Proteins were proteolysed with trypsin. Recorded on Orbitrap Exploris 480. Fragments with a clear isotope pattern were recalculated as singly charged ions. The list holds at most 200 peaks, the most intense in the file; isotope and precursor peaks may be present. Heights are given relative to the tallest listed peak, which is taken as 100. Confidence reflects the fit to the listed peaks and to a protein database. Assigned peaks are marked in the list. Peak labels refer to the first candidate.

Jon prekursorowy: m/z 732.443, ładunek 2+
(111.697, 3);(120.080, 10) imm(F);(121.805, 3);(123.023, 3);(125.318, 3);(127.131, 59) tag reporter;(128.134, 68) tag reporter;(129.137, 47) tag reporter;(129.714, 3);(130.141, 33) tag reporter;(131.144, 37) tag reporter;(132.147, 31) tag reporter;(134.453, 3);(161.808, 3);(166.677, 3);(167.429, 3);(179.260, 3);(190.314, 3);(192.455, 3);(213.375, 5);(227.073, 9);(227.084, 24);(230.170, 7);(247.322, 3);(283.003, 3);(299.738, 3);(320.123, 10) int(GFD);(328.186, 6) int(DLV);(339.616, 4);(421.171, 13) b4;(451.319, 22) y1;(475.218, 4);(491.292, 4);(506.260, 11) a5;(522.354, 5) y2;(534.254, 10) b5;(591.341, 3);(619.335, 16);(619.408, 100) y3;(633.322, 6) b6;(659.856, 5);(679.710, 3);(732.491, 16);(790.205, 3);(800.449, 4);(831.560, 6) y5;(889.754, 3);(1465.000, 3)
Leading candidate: TGFDLVVIPAK[TMTpro] - 0.99
PTMs: a TMTpro tag on K11 | Molecular formula: C63[13C]7H115N13[15N]2O18 | Matched intensity: 75% | Backbone bonds with an ion: 6 of 10 | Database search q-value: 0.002 | Observed mass: 1462.871 Da